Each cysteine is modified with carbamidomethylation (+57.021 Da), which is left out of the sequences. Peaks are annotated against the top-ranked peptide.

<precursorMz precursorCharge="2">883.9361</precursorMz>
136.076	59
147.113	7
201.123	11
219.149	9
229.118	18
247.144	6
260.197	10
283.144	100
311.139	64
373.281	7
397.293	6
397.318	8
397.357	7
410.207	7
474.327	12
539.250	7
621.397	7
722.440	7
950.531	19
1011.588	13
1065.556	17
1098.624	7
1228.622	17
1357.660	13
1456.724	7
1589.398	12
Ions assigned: y1+ at 147.113; y2+ at 260.197; y3+ at 373.281; y4+ at 474.327; y5+ at 621.397; y6+ at 722.440; y9+ at 950.531; y10+ at 1065.556; y11+ at 1228.622; y12+ at 1357.660; y13+ at 1456.724; b2+ at 311.139; b3+ at 410.207; b4+ at 539.250; a2+ at 283.144; int(VE-CO) at 201.123; int(FV-CO) at 219.149; int(VE) at 229.118; int(FV) at 247.144; imm. Y at 136.076
Call: YFVEYDGGNTFTILK (high)
Termini: one end was not made by the enzyme
Stretches of unproven order: Y1-F2, G7-N9

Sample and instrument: Sample source (organism): Rattus norvegicus. Conditions of this sample: method: nanoLC-MS/MS, data-dependent acquisition, label-free. Proteolytic enzyme: trypsin.